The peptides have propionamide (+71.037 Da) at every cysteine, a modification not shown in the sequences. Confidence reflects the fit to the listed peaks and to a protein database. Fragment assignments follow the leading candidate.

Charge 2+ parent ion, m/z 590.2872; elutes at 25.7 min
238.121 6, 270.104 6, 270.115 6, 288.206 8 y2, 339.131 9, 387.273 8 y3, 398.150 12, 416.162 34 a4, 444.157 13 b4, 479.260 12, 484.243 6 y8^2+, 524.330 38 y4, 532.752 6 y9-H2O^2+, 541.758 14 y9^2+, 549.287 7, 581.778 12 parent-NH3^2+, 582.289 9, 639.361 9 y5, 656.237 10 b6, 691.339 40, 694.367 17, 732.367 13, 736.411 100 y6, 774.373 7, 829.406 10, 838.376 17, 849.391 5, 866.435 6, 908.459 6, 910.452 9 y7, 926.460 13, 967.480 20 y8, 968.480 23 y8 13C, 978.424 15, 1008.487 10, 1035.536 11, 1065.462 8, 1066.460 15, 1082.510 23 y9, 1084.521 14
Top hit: PDGCPDHVLR
Chance of being right: 99%
Mods: only the fixed ones
Calculated monoisotopic mass: 1178.5502 Da
Precursor mass error: +8.1 ppm
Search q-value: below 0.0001
Protein match: Neurochondrin (NCDN, Q9UBB6)
Position in protein: 95-104
Specificity: one end was not made by the enzyme
Residues the ladder does not order: L9-R10

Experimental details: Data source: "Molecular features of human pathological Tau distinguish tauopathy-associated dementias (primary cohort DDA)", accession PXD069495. The sample comes from Homo sapiens. Recorded for this sample: material: cerebral cortex; clinical group: chronic traumatic encephalopathy; extract: sarkosyl-insoluble fraction. The digest was prepared with trypsin. The measurements were made on timsTOF Pro.